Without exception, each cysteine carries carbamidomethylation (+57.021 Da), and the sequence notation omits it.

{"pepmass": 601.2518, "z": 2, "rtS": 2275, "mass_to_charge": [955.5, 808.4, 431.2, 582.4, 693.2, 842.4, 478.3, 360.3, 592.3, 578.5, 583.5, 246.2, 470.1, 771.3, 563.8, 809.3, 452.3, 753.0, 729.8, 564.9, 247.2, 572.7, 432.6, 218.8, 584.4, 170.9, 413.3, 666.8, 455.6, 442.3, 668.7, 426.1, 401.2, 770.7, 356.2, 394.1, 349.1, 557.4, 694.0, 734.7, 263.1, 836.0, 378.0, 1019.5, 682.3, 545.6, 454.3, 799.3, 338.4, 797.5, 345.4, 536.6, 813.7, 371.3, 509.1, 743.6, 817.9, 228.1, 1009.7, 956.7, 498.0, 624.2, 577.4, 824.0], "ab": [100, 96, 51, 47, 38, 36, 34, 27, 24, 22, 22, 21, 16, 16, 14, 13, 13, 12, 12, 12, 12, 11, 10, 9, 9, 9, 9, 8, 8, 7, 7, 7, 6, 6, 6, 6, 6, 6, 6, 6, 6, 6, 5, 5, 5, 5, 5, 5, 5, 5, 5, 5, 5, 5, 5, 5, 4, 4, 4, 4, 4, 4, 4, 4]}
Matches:
1. DMFDDFANAR, high
Mods: none | Monoisotopic mass: 1200.4870 Da | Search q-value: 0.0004 | Species: Acetobacterium wieringae | Termini: one end was not made by the enzyme | Order taken from the database: D1-M2, A9-R10
Fragment assignments:
| m/z | ion |
|---|---|
| 246.2 | y2 |
| 247.2 | b2 |
| 360.3 | y3 |
| 413.3 | y4-H2O |
| 431.2 | y4 |
| 478.3 | y8^2 |
| 509.1 | b4 |
| 578.5 | y5 |
| 592.3 | parent-H2O^2 |
| 624.2 | b5 |
| 693.2 | y6 |
| 771.3 | b6 |
| 808.4 | y7 |
| 809.3 | y7 M+1 |
| 842.4 | b7 |
| 955.5 | y8 |
| 956.7 | y8 M+1 |

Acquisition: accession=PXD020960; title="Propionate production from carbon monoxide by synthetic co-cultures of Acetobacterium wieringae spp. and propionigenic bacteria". The study's record names Acetobacterium wieringae and Anaerotignum neopropionicum DSM 3847. Sample details: strain: Acetobacterium wieringae strain JM + Anaerotignum neopropionicum DSM 3847; material: cell pellet; treatment: carbon monoxide with 20 mM acetate; medium: basal medium with 1 mM formate, 0.1 g/L yeast extract, 20 mM acetate, CO/N2/CO2 (50:30:20) headspace; time: day 15; extract: SDS lysate, in-gel trypsin digest; fraction: gel slice 2. Proteins were cut into peptides with trypsin. The peptide ions were fragmented by CID; the mass spectrometer was LTQ Orbitrap. Fragment masses are of low resolution, good to about 0.5 m/z.